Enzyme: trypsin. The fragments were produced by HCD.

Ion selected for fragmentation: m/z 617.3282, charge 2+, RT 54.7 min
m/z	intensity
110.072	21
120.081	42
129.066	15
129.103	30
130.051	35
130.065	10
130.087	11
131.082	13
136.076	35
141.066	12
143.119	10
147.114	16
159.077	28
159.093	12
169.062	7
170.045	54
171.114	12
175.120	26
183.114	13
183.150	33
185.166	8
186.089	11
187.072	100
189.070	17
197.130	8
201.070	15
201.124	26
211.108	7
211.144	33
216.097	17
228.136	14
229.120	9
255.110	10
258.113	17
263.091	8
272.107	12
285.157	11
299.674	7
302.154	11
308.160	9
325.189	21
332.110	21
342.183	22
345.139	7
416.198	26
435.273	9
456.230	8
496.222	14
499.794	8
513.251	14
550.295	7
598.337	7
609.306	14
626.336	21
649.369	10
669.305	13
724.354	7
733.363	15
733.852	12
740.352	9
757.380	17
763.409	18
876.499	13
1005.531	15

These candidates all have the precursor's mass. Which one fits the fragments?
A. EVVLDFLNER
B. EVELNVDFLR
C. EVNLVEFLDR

EVELNVDFLR, candidate B.

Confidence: 0.99
Peak labels: 120.081 (imm(F)), 175.120 (y1), 201.124 (a2), 211.108 (b2-18), 229.120 (b2), 325.189 (y5(2+)), 435.273 (y3), 550.295 (y4), 649.369 (y5), 763.409 (y6), 876.499 (y7), 1005.531 (y8)